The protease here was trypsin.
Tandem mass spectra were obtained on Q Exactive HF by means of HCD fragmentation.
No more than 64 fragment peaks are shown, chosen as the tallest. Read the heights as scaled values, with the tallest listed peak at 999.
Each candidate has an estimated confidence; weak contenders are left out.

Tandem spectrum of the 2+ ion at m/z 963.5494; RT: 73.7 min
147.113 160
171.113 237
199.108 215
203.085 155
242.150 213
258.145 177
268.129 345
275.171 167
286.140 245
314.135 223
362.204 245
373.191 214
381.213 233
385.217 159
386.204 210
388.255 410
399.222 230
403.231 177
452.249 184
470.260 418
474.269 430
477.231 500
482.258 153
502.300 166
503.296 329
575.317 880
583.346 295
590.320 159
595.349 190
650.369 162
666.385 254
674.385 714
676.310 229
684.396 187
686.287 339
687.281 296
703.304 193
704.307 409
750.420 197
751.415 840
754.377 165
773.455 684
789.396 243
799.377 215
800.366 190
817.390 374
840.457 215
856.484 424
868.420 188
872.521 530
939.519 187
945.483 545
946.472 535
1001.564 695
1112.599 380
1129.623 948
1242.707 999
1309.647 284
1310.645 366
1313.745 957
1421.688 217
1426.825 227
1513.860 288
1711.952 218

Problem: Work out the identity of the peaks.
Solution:
y1	147.11
int. TP-CO	171.11
int. TP	199.11
int. LQ	242.15
y2-NH3	258.15
int. PTS-H2O	268.13
y2	275.17
int. PTS	286.14
y3-H2O	385.22
y3-NH3	386.20
int. PTSL	399.22
y3	403.23
int. LQEV	470.26
y4	474.27
b5-H2O	482.26
y5	575.32
int. PTSLAL	583.35
b6-H2O	595.35
b7-H2O	666.39
y6	674.39
b7	684.40
y7	773.46
y16²⁺	856.48
y8	872.52
y9	1001.56
y10-NH3	1112.60
y10	1129.62
y11	1242.71
y12	1313.75
y13	1426.83
y14	1513.86
y16	1711.95

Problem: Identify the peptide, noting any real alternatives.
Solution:
- LTPTSLALQEVVVTAQQK (prob. 99%)